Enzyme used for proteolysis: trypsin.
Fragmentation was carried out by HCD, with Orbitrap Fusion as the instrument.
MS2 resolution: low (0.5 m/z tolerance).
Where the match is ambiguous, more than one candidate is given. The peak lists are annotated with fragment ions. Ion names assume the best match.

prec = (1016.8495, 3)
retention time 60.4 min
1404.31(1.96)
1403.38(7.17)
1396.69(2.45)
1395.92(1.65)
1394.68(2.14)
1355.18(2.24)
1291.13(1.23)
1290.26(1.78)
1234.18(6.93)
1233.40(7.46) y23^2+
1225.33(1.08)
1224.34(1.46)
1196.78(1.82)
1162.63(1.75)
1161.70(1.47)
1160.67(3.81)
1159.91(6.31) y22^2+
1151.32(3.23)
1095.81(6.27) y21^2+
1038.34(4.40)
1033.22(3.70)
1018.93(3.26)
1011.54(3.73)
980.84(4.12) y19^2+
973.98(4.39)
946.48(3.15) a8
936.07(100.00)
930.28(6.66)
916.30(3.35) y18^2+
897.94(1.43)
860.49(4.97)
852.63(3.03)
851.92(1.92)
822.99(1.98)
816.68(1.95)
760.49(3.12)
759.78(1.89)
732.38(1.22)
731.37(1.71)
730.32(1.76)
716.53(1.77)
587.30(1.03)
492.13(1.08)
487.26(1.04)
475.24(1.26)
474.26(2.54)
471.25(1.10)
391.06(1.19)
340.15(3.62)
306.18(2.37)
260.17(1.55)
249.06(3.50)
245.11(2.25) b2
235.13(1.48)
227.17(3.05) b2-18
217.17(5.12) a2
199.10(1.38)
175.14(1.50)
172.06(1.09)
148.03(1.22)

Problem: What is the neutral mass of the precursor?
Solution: 3047.527 Da, calculated as (m/z − 1.00728) × 3.

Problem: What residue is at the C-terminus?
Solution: R, arginine.

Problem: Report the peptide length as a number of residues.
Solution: Its length is 28 residues.

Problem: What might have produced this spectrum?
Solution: MLPELFQDDEKAISPTSATSSGRTPLTR (confidence 99%)

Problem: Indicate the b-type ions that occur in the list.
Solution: b2.

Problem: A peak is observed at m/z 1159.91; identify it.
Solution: m/z 1159.91 corresponds to y22^2+, i.e. the last 22 residues (QDDEKAISPTSATSSGRTPLTR), charge 2+.